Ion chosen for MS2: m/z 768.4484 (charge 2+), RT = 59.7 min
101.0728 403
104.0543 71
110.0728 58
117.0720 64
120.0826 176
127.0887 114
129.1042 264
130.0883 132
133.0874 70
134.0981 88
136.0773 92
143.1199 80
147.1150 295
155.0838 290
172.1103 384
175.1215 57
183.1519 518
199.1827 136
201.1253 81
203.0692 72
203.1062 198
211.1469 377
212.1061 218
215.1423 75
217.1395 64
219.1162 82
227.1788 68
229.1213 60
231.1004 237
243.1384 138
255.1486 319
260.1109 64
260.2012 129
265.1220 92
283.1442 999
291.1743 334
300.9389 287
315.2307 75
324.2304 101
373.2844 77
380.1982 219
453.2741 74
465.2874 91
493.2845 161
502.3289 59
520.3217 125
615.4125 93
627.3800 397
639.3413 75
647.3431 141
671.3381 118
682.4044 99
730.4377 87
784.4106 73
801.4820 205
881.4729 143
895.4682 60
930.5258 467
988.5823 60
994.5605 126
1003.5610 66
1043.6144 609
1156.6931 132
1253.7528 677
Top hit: (+26)-AGQPIIEADLELIK (0.90)
Matched intensity: 68%
Backbone bonds with an ion: 12 of 13
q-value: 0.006
From protein: PTS glucose transporter subunit IIA (ypqE, A0A1D2KY84)
Taxon: Brochothrix thermosphacta
Stretches of unproven order: A1-G2
Fragment ions: y1+ (147.1150), y2+ (260.2012), y3+ (373.2844), y4+ (502.3289), y5+ (615.4125), y6+ (730.4377), y7+ (801.4820), y8+ (930.5258), y9+ (1043.6144), y10+ (1156.6931), y11+ (1253.7528), y11++ (627.3800), b2+ (155.0838), b3+ (283.1442), b4+ (380.1982), b5+ (493.2845), y1-H2O+ (129.1042), y1-NH3+ (130.0883), y12-H2O++ (682.4044), a2+ (127.0887), a3+ (255.1486), a5+ (465.2874), internal PI-CO (183.1519), internal II-CO (199.1827), internal DL-CO (201.1253), internal PI (211.1469), internal IE-CO (215.1423), internal II (227.1788), internal DL (229.1213), internal IE (243.1384), internal PII (324.2304), internal PIIE (453.2741), internal PIIEAD (639.3413), imm. Q (101.0728)

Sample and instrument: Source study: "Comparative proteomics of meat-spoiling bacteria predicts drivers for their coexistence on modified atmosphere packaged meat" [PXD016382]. Sample details: material: bacterial cells; medium: meat simulation medium; time: exponential growth phase. The sample was digested using trypsin. Run on Q Exactive HF-X, fragmented with HCD.